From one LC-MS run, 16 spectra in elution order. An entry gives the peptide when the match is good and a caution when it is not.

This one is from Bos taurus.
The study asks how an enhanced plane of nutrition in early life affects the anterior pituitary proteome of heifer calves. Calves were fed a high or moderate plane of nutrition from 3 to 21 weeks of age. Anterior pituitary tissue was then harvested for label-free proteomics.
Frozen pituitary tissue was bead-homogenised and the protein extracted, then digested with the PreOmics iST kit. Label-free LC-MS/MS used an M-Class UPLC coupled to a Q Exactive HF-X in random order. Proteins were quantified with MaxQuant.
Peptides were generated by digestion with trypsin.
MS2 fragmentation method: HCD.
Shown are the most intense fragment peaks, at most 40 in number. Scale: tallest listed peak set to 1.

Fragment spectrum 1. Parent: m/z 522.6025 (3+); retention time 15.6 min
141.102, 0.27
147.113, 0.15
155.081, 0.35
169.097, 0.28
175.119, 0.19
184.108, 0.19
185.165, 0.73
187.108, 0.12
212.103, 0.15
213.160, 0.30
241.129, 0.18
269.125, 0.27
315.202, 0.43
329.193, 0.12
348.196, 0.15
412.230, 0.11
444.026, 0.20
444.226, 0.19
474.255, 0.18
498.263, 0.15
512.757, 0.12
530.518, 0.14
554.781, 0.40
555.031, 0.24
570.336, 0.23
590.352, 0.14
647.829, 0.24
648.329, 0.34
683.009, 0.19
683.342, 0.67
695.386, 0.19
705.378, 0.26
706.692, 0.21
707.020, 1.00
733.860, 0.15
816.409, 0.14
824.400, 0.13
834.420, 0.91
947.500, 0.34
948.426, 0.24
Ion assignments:
ion	m/z
y1	147.113
a2	187.108
y3	315.202
y14(2+)	733.860
Sequence: VDQALHTQTAADPAK
ID confidence: uncertain, 60%

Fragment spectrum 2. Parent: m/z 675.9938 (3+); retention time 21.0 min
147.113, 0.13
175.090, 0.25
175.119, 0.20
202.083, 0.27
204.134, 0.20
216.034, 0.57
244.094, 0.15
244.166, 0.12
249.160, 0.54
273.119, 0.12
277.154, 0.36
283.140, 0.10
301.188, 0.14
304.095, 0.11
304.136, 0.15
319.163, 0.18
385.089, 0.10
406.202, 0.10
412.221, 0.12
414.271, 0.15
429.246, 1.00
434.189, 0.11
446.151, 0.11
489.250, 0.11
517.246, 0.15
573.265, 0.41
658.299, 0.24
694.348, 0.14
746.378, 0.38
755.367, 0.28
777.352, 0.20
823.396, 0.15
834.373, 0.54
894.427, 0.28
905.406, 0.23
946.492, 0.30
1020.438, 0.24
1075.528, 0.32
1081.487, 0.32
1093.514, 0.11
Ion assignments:
ion	m/z
y1	147.113
a2	175.090
internal-ASN	273.119
internal-PAN	283.140
y4-NH3	412.221
y4	429.246
a5	489.250
b5	517.246
y15-H2O(2+)	746.378
y15(2+)	755.367
Sequence: MASNLPSTADSSHQAVPANK
ID confidence: uncertain, 60%

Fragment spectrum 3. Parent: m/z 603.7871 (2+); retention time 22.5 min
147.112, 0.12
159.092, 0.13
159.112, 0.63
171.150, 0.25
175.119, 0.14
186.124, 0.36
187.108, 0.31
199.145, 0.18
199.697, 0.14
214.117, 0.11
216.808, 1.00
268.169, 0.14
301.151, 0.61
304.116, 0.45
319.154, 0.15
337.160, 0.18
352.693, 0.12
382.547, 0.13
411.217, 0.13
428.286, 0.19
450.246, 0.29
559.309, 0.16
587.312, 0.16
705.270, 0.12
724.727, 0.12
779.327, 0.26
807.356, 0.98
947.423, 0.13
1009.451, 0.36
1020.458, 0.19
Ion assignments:
ion	m/z
y1	147.112
a2	159.112
b2	187.108
b3	301.151
internal-ESS	304.116
y7	807.356
y9	1020.458
Sequence: SVNVPESSEMK
ID confidence: probable, 90%

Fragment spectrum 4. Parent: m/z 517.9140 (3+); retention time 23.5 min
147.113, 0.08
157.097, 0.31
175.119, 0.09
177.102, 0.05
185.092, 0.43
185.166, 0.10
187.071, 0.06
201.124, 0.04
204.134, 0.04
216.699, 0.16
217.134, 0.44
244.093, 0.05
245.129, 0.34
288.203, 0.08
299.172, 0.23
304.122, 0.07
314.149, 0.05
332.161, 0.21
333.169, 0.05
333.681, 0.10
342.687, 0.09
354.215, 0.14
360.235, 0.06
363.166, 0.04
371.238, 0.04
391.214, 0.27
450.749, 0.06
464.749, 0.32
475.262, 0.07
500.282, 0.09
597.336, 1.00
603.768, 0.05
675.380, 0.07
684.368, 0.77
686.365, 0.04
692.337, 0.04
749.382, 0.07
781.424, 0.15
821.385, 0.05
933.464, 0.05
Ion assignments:
ion	m/z
y1	147.113
b2	157.097
y3	360.235
y4	475.262
y6	675.380
y8	933.464
Sequence: VGEGFEEETVDGRK
ID confidence: probable, 90%

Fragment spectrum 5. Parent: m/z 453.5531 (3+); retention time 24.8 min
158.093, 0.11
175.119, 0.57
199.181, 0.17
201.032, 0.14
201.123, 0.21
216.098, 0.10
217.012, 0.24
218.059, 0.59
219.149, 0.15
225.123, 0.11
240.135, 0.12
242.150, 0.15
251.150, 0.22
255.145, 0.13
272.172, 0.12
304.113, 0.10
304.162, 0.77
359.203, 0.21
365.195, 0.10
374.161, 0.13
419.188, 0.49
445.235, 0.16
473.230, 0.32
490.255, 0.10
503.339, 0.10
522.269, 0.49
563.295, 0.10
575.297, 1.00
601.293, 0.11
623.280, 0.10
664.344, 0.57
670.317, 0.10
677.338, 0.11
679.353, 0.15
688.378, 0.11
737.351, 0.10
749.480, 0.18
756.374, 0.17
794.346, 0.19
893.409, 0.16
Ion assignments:
ion	m/z
y1-NH3	158.093
y1	175.119
b2	216.098
y2	304.162
internal-NLH	365.195
y3	419.188
y5	623.280
y7	794.346
y8	893.409
Sequence: TNLHVGNGFDER
ID confidence: secure, 99%

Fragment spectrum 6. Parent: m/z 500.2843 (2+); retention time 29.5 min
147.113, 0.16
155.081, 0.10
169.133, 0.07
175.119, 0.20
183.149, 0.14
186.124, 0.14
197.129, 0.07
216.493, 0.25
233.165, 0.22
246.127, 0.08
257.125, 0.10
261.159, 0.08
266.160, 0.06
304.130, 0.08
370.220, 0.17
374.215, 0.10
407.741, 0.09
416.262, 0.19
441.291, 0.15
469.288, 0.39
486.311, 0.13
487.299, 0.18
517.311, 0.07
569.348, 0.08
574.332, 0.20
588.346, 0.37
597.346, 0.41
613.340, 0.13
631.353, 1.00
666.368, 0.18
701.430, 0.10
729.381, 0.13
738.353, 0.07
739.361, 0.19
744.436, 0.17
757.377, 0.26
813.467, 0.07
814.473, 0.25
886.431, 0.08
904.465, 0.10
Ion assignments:
ion	m/z
y1	175.119
y3	374.215
y4	487.299
y5	588.346
y6	701.430
Sequence: GSGPLTLQAR
ID confidence: probable, 90%
Probable second peptide in the scan: RVGGVQC[Carbamidomethyl]LGGTGALR, charge 3, m/z 500.94; its peaks: b4 370.220, y4 416.262, b5 469.288, y5 517.311, y6 574.332, b6 597.346, y7 631.353, y8 744.436, b7 757.377, y9 904.465

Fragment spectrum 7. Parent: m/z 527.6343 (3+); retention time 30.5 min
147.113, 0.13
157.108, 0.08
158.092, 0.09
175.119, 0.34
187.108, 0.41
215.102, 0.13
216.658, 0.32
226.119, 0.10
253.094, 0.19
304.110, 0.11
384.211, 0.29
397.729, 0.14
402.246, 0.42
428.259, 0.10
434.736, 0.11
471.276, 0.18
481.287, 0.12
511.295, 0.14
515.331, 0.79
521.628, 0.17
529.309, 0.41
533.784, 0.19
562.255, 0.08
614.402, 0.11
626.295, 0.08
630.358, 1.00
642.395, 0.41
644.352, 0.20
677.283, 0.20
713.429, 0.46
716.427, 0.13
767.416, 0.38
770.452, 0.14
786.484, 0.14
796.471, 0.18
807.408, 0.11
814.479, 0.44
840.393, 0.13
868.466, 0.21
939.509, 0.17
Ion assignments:
ion	m/z
y1-H2O	157.108
y1-NH3	158.092
y1	175.119
internal-HD	253.094
y7(2+)	384.211
y4	402.246
b4	428.259
y8(2+)	434.736
b5-H2O	511.295
y5	515.331
p-H2O(3+)	521.628
b5	529.309
b10(2+)	533.784
a6	614.402
y6	630.358
b6	642.395
b7	713.429
y7	767.416
a8	786.484
b8-H2O	796.471
b8	814.479
y8	868.466
y9	939.509
Sequence: RTVATIATHDLGAVR
ID confidence: secure, 99%
Probable second peptide in the scan: RGPGLYYVDSEGNR, charge 3, m/z 528.26; its peaks: b5 481.287, y5 562.255, b6 644.352, y6 677.283

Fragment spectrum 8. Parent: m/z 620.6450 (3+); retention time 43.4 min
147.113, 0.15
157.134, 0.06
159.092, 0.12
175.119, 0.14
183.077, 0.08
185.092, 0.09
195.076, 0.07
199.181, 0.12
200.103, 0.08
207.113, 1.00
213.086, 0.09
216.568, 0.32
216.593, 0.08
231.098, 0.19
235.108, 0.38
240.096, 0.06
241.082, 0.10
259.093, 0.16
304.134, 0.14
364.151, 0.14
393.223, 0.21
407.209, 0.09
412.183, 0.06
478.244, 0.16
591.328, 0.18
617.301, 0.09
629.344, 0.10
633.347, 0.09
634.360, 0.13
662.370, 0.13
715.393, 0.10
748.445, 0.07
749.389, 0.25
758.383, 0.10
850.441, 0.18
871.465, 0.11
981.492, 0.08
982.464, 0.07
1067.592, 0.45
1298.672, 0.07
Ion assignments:
ion	m/z
y1	147.113
a2	207.113
b2	235.108
b3	364.151
y4	629.344
y5	758.383
y6	871.465
y8	1067.592
Sequence: AYEAQTEPVLEYYRK
ID confidence: secure, 99%

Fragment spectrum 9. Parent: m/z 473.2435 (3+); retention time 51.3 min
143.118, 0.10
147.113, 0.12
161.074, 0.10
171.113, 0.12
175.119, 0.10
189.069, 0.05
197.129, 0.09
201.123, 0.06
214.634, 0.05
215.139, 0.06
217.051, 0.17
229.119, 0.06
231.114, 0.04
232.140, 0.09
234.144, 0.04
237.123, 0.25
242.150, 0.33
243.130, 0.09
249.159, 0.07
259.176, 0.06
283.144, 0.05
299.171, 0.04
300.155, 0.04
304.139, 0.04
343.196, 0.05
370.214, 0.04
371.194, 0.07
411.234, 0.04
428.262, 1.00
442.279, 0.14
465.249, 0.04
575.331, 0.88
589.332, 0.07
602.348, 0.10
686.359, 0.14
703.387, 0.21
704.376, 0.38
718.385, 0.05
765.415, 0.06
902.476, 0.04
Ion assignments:
ion	m/z
y1	147.113
a2	161.074
b2	189.069
y4-NH3(2+)	201.123
y2	234.144
y6	602.348
y7	765.415
y8	902.476
Sequence: GMDLVHYPSLASK
ID confidence: probable, 90%

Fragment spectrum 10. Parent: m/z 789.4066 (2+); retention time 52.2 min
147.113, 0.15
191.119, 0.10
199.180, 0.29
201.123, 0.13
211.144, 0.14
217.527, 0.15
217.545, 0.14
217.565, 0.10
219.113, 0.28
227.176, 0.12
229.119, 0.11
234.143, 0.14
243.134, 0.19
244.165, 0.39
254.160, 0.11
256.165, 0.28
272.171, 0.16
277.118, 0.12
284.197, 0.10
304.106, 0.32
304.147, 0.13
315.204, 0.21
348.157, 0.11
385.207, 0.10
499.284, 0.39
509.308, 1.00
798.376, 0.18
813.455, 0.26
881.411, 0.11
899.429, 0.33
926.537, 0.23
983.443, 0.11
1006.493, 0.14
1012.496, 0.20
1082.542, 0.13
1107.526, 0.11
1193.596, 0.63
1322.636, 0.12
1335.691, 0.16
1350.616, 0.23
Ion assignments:
ion	m/z
y1	147.113
y2	234.143
b3	256.165
b4	385.207
y10	1193.596
y11	1322.636
Sequence: AAIEPLEQSEYLSK
ID confidence: probable, 90%

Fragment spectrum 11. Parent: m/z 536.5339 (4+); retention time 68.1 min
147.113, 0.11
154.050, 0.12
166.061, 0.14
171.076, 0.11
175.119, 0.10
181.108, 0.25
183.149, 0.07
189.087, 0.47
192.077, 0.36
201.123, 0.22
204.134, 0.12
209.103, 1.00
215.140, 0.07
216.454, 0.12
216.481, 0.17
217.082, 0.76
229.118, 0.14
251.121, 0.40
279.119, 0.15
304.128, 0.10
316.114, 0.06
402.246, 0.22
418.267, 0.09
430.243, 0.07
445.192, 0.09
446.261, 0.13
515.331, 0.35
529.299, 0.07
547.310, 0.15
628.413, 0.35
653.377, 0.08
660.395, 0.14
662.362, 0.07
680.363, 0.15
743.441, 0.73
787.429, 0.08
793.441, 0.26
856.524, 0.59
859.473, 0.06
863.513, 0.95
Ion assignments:
ion	m/z
y1	147.113
y4-NH3(2+)	201.123
y2	204.134
y4	418.267
y5-H2O	529.299
y5	547.310
y6	660.395
Sequence: KVC[Carbamidomethyl]INSEHSVDTLLETLGK
ID confidence: probable, 90%

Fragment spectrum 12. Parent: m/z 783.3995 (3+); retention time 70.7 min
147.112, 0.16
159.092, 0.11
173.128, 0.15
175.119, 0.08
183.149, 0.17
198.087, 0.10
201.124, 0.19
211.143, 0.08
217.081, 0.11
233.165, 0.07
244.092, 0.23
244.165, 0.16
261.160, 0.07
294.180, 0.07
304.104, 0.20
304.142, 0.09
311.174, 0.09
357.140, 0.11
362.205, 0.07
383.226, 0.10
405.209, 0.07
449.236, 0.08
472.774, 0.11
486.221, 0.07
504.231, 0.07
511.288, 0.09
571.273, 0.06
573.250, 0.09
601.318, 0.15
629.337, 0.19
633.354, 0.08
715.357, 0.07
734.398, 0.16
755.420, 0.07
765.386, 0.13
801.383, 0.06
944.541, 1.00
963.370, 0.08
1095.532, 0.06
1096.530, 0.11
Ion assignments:
ion	m/z
y1	147.112
internal-IP-CO	183.149
y2-NH3	201.124
internal-IP	211.143
b2	217.081
internal-EN	244.092
y4	362.205
internal-PITA	383.226
y5	449.236
y10(2+)	472.774
b5-H2O	486.221
b5	504.231
b6-H2O	573.250
y7	633.354
y8	734.398
y10	944.541
Sequence: TDSTVSENEIQSIPITAISSGAK
ID confidence: probable, 90%

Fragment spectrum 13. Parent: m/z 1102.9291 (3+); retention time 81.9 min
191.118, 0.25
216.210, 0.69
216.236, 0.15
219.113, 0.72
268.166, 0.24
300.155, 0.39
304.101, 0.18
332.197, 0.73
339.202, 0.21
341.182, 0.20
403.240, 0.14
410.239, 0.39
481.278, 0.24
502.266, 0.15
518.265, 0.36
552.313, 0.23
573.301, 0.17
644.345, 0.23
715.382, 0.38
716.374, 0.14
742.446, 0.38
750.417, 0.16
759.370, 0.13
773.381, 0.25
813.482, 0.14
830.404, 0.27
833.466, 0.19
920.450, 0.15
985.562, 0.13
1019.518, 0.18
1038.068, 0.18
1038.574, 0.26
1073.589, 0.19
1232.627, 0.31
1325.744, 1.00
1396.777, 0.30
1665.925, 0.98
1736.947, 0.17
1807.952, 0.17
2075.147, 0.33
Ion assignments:
ion	m/z
a2	191.118
b2	219.113
internal-APV	268.166
internal-LAD	300.155
b3	332.197
internal-AAPV	339.202
internal-AAPT	341.182
b4	403.240
internal-PVAAA	410.239
internal-PSAFV	502.266
b5	518.265
internal-PSAFVA	573.301
y7	742.446
b8	773.381
y8	813.482
y18(2+)	833.466
b9	920.450
y10	985.562
b10	1019.518
y23(2+)	1038.068
y23(2+) 13C	1038.574
y24(2+)	1073.589
b13	1232.627
y14	1325.744
y15	1396.777
y18	1665.925
y19	1736.947
y23	2075.147
Sequence: AFLADPSAFVAAAPVAAAPTAAPAATTAAPAKVEAK
ID confidence: probable, 90%

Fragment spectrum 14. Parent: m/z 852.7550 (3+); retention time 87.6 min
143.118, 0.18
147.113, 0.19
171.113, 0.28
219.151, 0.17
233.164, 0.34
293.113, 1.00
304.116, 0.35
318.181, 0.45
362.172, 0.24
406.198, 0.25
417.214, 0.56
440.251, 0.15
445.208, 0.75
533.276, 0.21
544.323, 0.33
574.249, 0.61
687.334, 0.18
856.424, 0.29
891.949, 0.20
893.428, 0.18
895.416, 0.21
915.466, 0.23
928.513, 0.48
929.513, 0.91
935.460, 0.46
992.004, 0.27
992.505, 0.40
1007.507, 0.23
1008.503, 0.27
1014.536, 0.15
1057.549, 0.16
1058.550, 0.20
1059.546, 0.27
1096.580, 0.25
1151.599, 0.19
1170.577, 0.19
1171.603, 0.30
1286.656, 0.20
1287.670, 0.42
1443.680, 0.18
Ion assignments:
ion	m/z
y1	147.113
internal-LYE	406.198
a4	417.214
b4	445.208
y4	544.323
b5	574.249
b6	687.334
y15(2+)	856.424
y16(2+)	891.949
y8	915.466
y17(2+)	935.460
y18(2+)	992.004
y18(2+) 13C	992.505
y9	1014.536
y10	1151.599
Sequence: [Gln->pyro-Glu]-QGLYELSAGNFELHVAQGDHFIK
ID confidence: probable, 90%

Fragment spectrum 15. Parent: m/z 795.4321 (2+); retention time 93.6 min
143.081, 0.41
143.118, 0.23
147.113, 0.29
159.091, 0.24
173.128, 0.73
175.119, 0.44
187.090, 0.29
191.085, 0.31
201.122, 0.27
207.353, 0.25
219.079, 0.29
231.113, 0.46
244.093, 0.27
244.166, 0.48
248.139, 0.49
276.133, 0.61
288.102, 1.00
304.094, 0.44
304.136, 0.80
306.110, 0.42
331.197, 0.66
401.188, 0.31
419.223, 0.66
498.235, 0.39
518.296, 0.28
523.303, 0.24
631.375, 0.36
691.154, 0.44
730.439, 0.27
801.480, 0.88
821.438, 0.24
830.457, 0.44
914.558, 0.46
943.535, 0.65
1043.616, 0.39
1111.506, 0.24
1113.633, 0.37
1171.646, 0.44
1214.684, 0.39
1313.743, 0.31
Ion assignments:
ion	m/z
y1	147.113
a2	191.085
b2	219.079
b3-H2O	288.102
b3	306.110
b4-H2O	401.188
y4	419.223
y5	518.296
y6	631.375
y7	730.439
y8	801.480
y9	914.558
y10	1043.616
b11	1171.646
Sequence: SMSIQELAVLVSGQK
ID confidence: secure, 99%

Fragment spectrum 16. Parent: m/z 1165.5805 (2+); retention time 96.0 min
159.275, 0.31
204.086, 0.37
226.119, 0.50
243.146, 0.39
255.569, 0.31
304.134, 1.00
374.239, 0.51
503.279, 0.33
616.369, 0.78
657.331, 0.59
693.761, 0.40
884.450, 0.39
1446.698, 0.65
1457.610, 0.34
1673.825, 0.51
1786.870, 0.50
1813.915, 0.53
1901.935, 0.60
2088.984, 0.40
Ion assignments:
ion	m/z
b2-NH3	226.119
b2	243.146
y3	374.239
y4	503.279
y5	616.369
b5	657.331
b7	884.450
y12	1446.698
y14	1673.825
y16	1901.935
Sequence: NKWDLNIDEETQEVLENLK
ID confidence: probable, 90%